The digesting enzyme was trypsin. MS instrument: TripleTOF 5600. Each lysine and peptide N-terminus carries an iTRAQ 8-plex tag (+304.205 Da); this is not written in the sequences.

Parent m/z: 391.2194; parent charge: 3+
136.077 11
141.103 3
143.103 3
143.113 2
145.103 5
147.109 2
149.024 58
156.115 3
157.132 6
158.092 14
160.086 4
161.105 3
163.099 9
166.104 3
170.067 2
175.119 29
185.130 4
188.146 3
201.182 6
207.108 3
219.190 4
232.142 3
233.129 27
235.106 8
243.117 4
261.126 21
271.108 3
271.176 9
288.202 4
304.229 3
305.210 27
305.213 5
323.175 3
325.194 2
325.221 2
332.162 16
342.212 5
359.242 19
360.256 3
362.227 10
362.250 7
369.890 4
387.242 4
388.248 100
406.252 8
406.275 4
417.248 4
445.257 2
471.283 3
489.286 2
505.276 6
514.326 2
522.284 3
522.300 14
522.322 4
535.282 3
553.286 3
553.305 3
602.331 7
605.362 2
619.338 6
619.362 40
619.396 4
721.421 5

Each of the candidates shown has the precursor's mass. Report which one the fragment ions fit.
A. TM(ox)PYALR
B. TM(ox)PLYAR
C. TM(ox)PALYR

Option A.

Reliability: very strong, 99%
Assigned peaks:
175.12: y1
288.20: y2
359.24: y3
522.30: y4
619.36: y5
406.25: b1
553.31: b2
158.09: y1-NH3
271.18: y2-NH3
342.21: y3-NH3
505.28: y4-NH3
602.33: y5-NH3
535.28: b2-H2O
369.89: precursor-CH4SO 3+
332.16: internal PYA
136.08: imm. Y
305.21: cleaved tag